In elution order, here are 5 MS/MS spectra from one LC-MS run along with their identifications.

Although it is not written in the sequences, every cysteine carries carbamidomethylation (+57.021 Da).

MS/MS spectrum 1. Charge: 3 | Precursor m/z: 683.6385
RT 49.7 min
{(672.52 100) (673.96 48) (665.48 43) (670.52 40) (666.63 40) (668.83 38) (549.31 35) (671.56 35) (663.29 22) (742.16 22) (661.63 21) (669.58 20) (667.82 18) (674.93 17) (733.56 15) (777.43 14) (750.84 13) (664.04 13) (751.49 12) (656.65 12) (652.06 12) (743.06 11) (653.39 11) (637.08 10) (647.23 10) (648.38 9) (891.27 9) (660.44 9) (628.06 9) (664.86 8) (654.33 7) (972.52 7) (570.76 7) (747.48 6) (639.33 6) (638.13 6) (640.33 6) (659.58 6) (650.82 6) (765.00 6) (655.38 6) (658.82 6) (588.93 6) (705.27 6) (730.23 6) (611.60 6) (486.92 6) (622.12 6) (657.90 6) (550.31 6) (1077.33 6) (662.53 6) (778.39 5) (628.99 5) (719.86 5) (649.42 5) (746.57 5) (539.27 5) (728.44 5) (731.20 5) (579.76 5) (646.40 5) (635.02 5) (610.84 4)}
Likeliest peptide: YSSHNTGPQWNNNPYNR, 0.90
Monoisotopic mass: 2047.8885 Da; Explained intensity: 19%; Taxon: Saccharomyces cerevisiae
Identified fragments:
{(672.52 100) [unassigned] (673.96 48) [unassigned] (665.48 43) [unassigned] (670.52 40) [unassigned] (666.63 40) [unassigned] (668.83 38) [unassigned] (549.31 35) [y(4)] (671.56 35) [unassigned] (663.29 22) [y(5)] (742.16 22) [unassigned] (661.63 21) [unassigned] (669.58 20) [unassigned] (667.82 18) [unassigned] (674.93 17) [unassigned] (733.56 15) [unassigned] (777.43 14) [y(6)] (750.84 13) [b(13) 2+] (664.04 13) [unassigned] (751.49 12) [unassigned] (656.65 12) [unassigned] (652.06 12) [y(10) 2+] (743.06 11) [unassigned] (653.39 11) [unassigned] (637.08 10) [b(11) 2+] (647.23 10) [unassigned] (648.38 9) [unassigned] (891.27 9) [y(7) or y(15)-H2O 2+] (660.44 9) [unassigned] (628.06 9) [b(11)-H2O 2+] (664.86 8) [unassigned] (654.33 7) [unassigned] (972.52 7) [b(9)] (570.76 7) [unassigned] (747.48 6) [b(7)] (639.33 6) [unassigned] (638.13 6) [unassigned] (640.33 6) [unassigned] (659.58 6) [unassigned] (650.82 6) [unassigned] (765.00 6) [unassigned] (655.38 6) [unassigned] (658.82 6) [unassigned] (588.93 6) [unassigned] (705.27 6) [unassigned] (730.23 6) [unassigned] (611.60 6) [unassigned] (486.92 6) [b(9) 2+] (622.12 6) [unassigned] (657.90 6) [unassigned] (550.31 6) [y(4) 13C] (1077.33 6) [unassigned] (662.53 6) [unassigned] (778.39 5) [y(6) 13C] (628.99 5) [unassigned] (719.86 5) [unassigned] (649.42 5) [unassigned] (746.57 5) [unassigned] (539.27 5) [y(8) 2+] (728.44 5) [unassigned] (731.20 5) [unassigned] (579.76 5) [b(10) 2+] (646.40 5) [unassigned] (635.02 5) [unassigned] (610.84 4) [unassigned]}

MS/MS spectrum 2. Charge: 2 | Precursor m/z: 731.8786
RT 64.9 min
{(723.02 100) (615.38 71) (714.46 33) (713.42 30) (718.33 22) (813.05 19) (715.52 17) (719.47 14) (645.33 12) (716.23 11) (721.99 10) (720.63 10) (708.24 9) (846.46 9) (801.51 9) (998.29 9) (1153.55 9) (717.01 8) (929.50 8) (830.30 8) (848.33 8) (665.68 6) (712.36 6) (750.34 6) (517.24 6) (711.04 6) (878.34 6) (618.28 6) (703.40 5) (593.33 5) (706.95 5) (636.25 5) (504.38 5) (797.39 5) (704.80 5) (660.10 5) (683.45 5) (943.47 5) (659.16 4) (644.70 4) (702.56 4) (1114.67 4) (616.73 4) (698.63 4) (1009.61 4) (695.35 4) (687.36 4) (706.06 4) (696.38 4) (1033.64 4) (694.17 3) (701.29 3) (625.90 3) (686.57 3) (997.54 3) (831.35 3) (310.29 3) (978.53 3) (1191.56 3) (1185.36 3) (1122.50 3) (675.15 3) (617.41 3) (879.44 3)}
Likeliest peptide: QGYGQQSVPMVIR, 0.90
Monoisotopic mass: 1461.7398 Da; Explained intensity: 45%; Taxon: Saccharomyces cerevisiae
Identified fragments:
{(723.02 100) [prec-H2O 2+] (615.38 71) [y(5)] (714.46 33) [y(6)] (713.42 30) [unassigned] (718.33 22) [unassigned] (813.05 19) [unassigned] (715.52 17) [y(6) 13C] (719.47 14) [unassigned] (645.33 12) [b(6)-NH3] (716.23 11) [unassigned] (721.99 10) [unassigned] (720.63 10) [unassigned] (708.24 9) [unassigned] (846.46 9) [unassigned] (801.51 9) [y(7)] (998.29 9) [unassigned] (1153.55 9) [unassigned] (717.01 8) [unassigned] (929.50 8) [y(8)] (830.30 8) [b(8)-H2O] (848.33 8) [b(8)] (665.68 6) [unassigned] (712.36 6) [unassigned] (750.34 6) [unassigned] (517.24 6) [b(5)-NH3] (711.04 6) [unassigned] (878.34 6) [unassigned] (618.28 6) [unassigned] (703.40 5) [unassigned] (593.33 5) [unassigned] (706.95 5) [unassigned] (636.25 5) [unassigned] (504.38 5) [unassigned] (797.39 5) [unassigned] (704.80 5) [unassigned] (660.10 5) [unassigned] (683.45 5) [unassigned] (943.47 5) [unassigned] (659.16 4) [unassigned] (644.70 4) [unassigned] (702.56 4) [unassigned] (1114.67 4) [y(10)] (616.73 4) [unassigned] (698.63 4) [unassigned] (1009.61 4) [unassigned] (695.35 4) [unassigned] (687.36 4) [unassigned] (706.06 4) [unassigned] (696.38 4) [unassigned] (1033.64 4) [unassigned] (694.17 3) [unassigned] (701.29 3) [unassigned] (625.90 3) [unassigned] (686.57 3) [unassigned] (997.54 3) [unassigned] (831.35 3) [unassigned] (310.29 3) [unassigned] (978.53 3) [unassigned] (1191.56 3) [unassigned] (1185.36 3) [unassigned] (1122.50 3) [unassigned] (675.15 3) [unassigned] (617.41 3) [unassigned] (879.44 3) [unassigned]}

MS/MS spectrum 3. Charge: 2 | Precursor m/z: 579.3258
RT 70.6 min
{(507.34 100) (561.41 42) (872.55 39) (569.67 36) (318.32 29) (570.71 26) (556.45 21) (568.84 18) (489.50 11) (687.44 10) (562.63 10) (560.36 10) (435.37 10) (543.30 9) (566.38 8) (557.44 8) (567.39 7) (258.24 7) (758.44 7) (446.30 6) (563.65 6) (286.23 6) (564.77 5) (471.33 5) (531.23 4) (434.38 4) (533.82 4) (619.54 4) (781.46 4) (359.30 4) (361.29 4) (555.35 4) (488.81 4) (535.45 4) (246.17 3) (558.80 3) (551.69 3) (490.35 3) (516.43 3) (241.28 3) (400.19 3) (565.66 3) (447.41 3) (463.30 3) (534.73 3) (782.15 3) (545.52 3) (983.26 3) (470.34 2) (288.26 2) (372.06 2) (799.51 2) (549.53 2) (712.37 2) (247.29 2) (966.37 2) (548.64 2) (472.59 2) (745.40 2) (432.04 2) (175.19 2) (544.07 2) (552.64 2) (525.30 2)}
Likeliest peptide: WVNAIQSAIR, 0.99
Monoisotopic mass: 1156.6353 Da; Explained intensity: 23%; Taxon: Saccharomyces cerevisiae
Identified fragments:
{(507.34 100) [unassigned] (561.41 42) [unassigned] (872.55 39) [y(8)] (569.67 36) [unassigned] (318.32 29) [unassigned] (570.71 26) [unassigned] (556.45 21) [y(5)-H2O or a(5)] (568.84 18) [unassigned] (489.50 11) [unassigned] (687.44 10) [y(6)] (562.63 10) [unassigned] (560.36 10) [unassigned] (435.37 10) [unassigned] (543.30 9) [unassigned] (566.38 8) [b(5)-H2O] (557.44 8) [unassigned] (567.39 7) [unassigned] (258.24 7) [a(2)] (758.44 7) [y(7)] (446.30 6) [y(4)] (563.65 6) [unassigned] (286.23 6) [b(2)] (564.77 5) [unassigned] (471.33 5) [b(4)] (531.23 4) [unassigned] (434.38 4) [unassigned] (533.82 4) [unassigned] (619.54 4) [unassigned] (781.46 4) [b(7)-H2O] (359.30 4) [y(3)] (361.29 4) [unassigned] (555.35 4) [unassigned] (488.81 4) [unassigned] (535.45 4) [unassigned] (246.17 3) [unassigned] (558.80 3) [unassigned] (551.69 3) [unassigned] (490.35 3) [unassigned] (516.43 3) [unassigned] (241.28 3) [unassigned] (400.19 3) [b(3)] (565.66 3) [unassigned] (447.41 3) [unassigned] (463.30 3) [unassigned] (534.73 3) [unassigned] (782.15 3) [unassigned] (545.52 3) [unassigned] (983.26 3) [unassigned] (470.34 2) [unassigned] (288.26 2) [y(2)] (372.06 2) [unassigned] (799.51 2) [b(7)] (549.53 2) [unassigned] (712.37 2) [b(6)] (247.29 2) [unassigned] (966.37 2) [unassigned] (548.64 2) [unassigned] (472.59 2) [unassigned] (745.40 2) [unassigned] (432.04 2) [unassigned] (175.19 2) [y(1)] (544.07 2) [unassigned] (552.64 2) [unassigned] (525.30 2) [unassigned]}

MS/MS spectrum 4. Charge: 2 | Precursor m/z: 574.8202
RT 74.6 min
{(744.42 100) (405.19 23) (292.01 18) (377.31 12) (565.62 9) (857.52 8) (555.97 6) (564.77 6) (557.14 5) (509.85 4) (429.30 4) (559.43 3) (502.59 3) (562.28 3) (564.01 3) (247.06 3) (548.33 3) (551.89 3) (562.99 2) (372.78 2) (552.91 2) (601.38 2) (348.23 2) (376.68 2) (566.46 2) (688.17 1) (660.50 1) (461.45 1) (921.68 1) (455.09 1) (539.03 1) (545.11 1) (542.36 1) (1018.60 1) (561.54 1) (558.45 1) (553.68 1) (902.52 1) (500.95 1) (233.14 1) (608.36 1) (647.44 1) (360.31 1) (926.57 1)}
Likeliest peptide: SGFIPVSIGGSK, 0.99
Monoisotopic mass: 1147.6237 Da; Explained intensity: 72%; Taxon: Saccharomyces cerevisiae
Identified fragments:
{(744.42 100) [y(8)] (405.19 23) [b(4)] (292.01 18) [b(3)] (377.31 12) [a(4)] (565.62 9) [prec-H2O 2+] (857.52 8) [y(9)] (555.97 6) [unassigned] (564.77 6) [unassigned] (557.14 5) [unassigned] (509.85 4) [unassigned] (429.30 4) [y(9) 2+] (559.43 3) [unassigned] (502.59 3) [unassigned] (562.28 3) [unassigned] (564.01 3) [unassigned] (247.06 3) [unassigned] (548.33 3) [y(6)] (551.89 3) [unassigned] (562.99 2) [unassigned] (372.78 2) [y(8) 2+] (552.91 2) [unassigned] (601.38 2) [b(6)] (348.23 2) [y(4)] (376.68 2) [unassigned] (566.46 2) [unassigned] (688.17 1) [unassigned] (660.50 1) [unassigned] (461.45 1) [unassigned] (921.68 1) [unassigned] (455.09 1) [unassigned] (539.03 1) [unassigned] (545.11 1) [unassigned] (542.36 1) [unassigned] (1018.60 1) [unassigned] (561.54 1) [unassigned] (558.45 1) [unassigned] (553.68 1) [unassigned] (902.52 1) [unassigned] (500.95 1) [unassigned] (233.14 1) [unassigned] (608.36 1) [unassigned] (647.44 1) [unassigned] (360.31 1) [unassigned] (926.57 1) [unassigned]}

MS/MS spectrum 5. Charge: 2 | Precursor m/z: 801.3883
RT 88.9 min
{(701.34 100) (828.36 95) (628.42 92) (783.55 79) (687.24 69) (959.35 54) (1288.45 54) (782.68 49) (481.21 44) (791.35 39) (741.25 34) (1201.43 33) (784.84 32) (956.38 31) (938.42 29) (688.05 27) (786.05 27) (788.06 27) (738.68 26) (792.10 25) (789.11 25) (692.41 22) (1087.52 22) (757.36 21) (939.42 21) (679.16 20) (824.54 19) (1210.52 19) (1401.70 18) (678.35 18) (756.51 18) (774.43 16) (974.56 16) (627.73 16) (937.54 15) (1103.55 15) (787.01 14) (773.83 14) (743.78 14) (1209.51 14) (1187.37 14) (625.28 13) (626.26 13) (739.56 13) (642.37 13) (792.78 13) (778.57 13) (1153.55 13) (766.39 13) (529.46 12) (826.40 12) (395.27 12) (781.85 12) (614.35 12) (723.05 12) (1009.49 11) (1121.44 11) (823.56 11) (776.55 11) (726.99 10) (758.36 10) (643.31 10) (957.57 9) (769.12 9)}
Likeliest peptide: SLLSNQMSIFCSSK, 0.99
Monoisotopic mass: 1600.7589 Da; Explained intensity: 43%; Taxon: Saccharomyces cerevisiae
Identified fragments:
{(701.34 100) [y(12) 2+] (828.36 95) [y(7)] (628.42 92) [y(5)] (783.55 79) [unassigned] (687.24 69) [unassigned] (959.35 54) [y(8)] (1288.45 54) [y(11)] (782.68 49) [unassigned] (481.21 44) [y(4)] (791.35 39) [unassigned] (741.25 34) [y(6)] (1201.43 33) [y(10)] (784.84 32) [unassigned] (956.38 31) [b(9)-H2O] (938.42 29) [unassigned] (688.05 27) [unassigned] (786.05 27) [unassigned] (788.06 27) [unassigned] (738.68 26) [unassigned] (792.10 25) [unassigned] (789.11 25) [unassigned] (692.41 22) [unassigned] (1087.52 22) [y(9)] (757.36 21) [b(7)-NH3] (939.42 21) [unassigned] (679.16 20) [unassigned] (824.54 19) [unassigned] (1210.52 19) [unassigned] (1401.70 18) [y(12)] (678.35 18) [unassigned] (756.51 18) [unassigned] (774.43 16) [b(7)] (974.56 16) [b(9)] (627.73 16) [unassigned] (937.54 15) [unassigned] (1103.55 15) [b(10)-H2O] (787.01 14) [unassigned] (773.83 14) [unassigned] (743.78 14) [unassigned] (1209.51 14) [unassigned] (1187.37 14) [unassigned] (625.28 13) [b(6)-H2O] (626.26 13) [unassigned] (739.56 13) [unassigned] (642.37 13) [unassigned] (792.78 13) [unassigned] (778.57 13) [unassigned] (1153.55 13) [unassigned] (766.39 13) [unassigned] (529.46 12) [unassigned] (826.40 12) [unassigned] (395.27 12) [unassigned] (781.85 12) [unassigned] (614.35 12) [unassigned] (723.05 12) [unassigned] (1009.49 11) [unassigned] (1121.44 11) [b(10)] (823.56 11) [unassigned] (776.55 11) [unassigned] (726.99 10) [unassigned] (758.36 10) [b(7)-NH3 13C] (643.31 10) [unassigned] (957.57 9) [b(9)-H2O 13C] (769.12 9) [unassigned]}

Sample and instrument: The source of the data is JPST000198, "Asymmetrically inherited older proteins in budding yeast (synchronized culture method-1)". This sample is of Saccharomyces cerevisiae origin. The study looks for older proteins that are asymmetrically kept by budding yeast mother cells during division. Cells were synchronized in G1 with alpha-factor mating pheromone, then grown through one cycle while newly made proteins were labelled with a stable isotope amino acid. Mother and daughter cells were then separated and analysed in three datasets, each split into fractions. Conditions of this sample: material: daughter cells; treatment: alpha-factor synchronization; time: one cell cycle after G1 release; fraction: fraction 22. Cleavage enzyme: trypsin. What were the spectra measured on? LTQ Orbitrap. Low-resolution MS/MS; allow 0.5 m/z on fragment masses.